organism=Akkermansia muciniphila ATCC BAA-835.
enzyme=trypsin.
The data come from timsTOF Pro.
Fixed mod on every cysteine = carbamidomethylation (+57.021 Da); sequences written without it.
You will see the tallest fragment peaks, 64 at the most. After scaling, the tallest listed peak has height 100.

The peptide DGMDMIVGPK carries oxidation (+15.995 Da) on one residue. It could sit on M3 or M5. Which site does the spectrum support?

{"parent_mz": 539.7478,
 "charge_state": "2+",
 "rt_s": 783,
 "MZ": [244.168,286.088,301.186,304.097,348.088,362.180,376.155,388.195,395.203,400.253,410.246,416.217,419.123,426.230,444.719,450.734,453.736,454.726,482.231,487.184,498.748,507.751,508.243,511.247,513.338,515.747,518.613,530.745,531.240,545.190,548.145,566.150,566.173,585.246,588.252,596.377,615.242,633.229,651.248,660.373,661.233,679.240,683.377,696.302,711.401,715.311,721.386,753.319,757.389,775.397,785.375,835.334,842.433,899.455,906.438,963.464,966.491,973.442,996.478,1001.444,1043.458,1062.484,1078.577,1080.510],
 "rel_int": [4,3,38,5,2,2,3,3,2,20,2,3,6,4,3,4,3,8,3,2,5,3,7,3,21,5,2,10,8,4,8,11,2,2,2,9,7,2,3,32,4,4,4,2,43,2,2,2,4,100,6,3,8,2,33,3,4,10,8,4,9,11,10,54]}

The modification is on M5: DGMDM[Oxidation]IVGPK. b4 at 419.123, y6 at 660.373 and y7 at 775.397 will fit M5 but will not fit M3.

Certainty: confident, 99%
Interpreted peaks: 775.397 (y7), 711.401 (y7-CH4SO), 301.186 (y3), 906.438 (y8), 660.373 (y6), 513.338 (y5), 400.253 (y4), 566.150 (b5), 530.745 (prec-H2O++), 596.377 (y6-CH4SO), 548.145 (b5-H2O), 531.240 (prec-NH3++), 615.242 (b6-CH4SO), 419.123 (b4), 304.097 (b3), 679.240 (b6), 244.168 (y2), 757.389 (y7-H2O), 661.233 (b6-H2O), 507.751 (prec-CH4SO++), 835.334 (b8), 651.248 (a6), 444.719 (y8-H2O++), 376.155 (DM[Oxidation]I internal), 963.464 (y9), 482.231 (y9++), 286.088 (b3-H2O)